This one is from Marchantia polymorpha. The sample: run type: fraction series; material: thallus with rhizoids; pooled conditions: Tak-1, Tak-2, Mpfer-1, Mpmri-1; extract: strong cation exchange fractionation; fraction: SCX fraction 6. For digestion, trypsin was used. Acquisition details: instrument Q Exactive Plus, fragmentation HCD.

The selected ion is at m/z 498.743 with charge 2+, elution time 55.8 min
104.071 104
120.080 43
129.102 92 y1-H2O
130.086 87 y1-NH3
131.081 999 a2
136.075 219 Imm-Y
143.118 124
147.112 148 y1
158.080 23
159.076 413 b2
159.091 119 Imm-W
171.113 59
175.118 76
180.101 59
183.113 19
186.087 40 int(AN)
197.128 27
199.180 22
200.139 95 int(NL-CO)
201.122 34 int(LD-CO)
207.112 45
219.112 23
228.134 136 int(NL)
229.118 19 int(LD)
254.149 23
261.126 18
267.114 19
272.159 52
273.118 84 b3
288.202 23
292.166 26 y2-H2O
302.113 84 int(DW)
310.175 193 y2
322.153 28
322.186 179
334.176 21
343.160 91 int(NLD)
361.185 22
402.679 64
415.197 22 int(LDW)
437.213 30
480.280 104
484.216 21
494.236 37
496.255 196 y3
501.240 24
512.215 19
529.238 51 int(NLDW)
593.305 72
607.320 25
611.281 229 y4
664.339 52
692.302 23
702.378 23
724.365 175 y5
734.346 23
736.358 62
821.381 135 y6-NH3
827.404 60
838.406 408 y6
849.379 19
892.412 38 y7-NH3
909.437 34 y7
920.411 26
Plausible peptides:
- SANLDWYK, 0.99
PTMs: none
Explained intensity: 71%
Neutral mass: 995.471 Da
Order not shown by the fragments: none